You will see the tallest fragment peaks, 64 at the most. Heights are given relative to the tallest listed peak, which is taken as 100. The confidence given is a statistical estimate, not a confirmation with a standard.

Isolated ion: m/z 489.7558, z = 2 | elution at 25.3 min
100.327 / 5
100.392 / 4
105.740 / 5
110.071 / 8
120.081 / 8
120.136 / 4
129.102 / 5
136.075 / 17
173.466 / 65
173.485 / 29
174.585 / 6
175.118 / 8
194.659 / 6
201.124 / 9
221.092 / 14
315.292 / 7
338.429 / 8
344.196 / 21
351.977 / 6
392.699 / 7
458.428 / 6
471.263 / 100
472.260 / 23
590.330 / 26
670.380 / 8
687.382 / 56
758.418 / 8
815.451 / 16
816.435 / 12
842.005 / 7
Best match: YGAPPAQFK (confidence 99%)
PTMs: none | Share of listed intensity explained: 34% | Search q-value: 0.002 | Protein's organism: Schizosaccharomyces japonicus
Annotated peaks: y6 (687.382) | y5 (590.330) | y6++ (344.196) | immonium Y (136.075) | y8 (815.451) | b2 (221.092) | y7 (758.418) | immonium F (120.081) | y1-H2O (129.102)

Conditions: Species sampled: Schizosaccharomyces japonicus. Sample conditions: material: vegetative cells; genotype: Pab2-TurboID fusion; treatment: bait: Pab2-TurboID proximity labeling; extract: streptavidin enrichment of biotinylated proteins. Proteolysis was carried out with trypsin. Data were collected with HCD fragmentation on Orbitrap Fusion.